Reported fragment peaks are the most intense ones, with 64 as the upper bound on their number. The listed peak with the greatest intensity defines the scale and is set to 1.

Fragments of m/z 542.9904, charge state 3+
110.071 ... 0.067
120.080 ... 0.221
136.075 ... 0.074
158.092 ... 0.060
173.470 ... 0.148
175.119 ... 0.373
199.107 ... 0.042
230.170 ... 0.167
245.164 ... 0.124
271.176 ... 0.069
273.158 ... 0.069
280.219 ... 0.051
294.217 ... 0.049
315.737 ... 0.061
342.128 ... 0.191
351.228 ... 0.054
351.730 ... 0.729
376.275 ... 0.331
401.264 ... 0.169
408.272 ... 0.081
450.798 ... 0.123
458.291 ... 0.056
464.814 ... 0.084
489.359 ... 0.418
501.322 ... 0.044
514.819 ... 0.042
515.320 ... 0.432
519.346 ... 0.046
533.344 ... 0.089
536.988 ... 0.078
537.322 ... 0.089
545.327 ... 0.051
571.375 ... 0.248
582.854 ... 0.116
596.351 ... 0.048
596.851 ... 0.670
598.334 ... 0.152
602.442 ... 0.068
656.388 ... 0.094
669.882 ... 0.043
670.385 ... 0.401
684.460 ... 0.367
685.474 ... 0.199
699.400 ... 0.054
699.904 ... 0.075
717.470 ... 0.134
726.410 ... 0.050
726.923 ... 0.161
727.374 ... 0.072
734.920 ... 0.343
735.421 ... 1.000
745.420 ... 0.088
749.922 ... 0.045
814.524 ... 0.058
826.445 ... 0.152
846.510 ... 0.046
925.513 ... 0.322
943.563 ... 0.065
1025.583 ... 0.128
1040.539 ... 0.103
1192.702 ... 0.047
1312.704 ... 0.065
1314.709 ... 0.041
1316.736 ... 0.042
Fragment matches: imm F at 120.080 | imm Y at 136.075 | y1-NH3 at 158.092 | y1 at 175.119 | intact tag at 230.170 | y2-NH3 at 271.176 | b1++ at 294.217 | b2++ at 351.730 | b3++ at 401.264 | b4++ at 450.798 | b5++ at 515.320 | parent-H2O+++ at 536.988 | parent-H2O+++ iso1 at 537.322 | b6++ at 596.851 | y4 at 598.334 | b7++ at 670.385 | b8++ at 726.923 | y5 at 727.374 | y6 at 826.445 | y7 at 925.513 | y8 at 1040.539 | b6 at 1192.702
Leading candidate: (tmt)-K(tmt)DVVEYFLR
Confidence: confident, 99%
Not ruled out: none close
Modifications: a TMT 6/10/11-plex tag on the N-terminus and a TMT 6/10/11-plex tag on K1; Formula: C71[13C]8H125N15[15N]2O19; Theoretical neutral mass: 1625.9547 Da; Precursor error: -3.3 ppm; Share of listed intensity explained: 46%; Bonds covered: 8 of 8; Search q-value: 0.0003; Protein match: Ankyrin-repeat containing protein (CTHT_0027760, G0S782); Taxon: Chaetomium thermophilum; Measured neutral mass: 1625.949 Da

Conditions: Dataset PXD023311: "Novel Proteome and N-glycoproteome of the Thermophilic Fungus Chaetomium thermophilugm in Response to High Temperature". Derived from Thermochaetoides thermophila. Sample conditions: strain: CGMCC 3.17990; material: mycelium; medium: CCM medium; time: 3 days growth; temperature: 30, 50 and 55 °C mixed in one TMT set; fraction: 4. Cleaved with trypsin. The fragmentation method was HCD, and the measurements were made on Q Exactive Plus.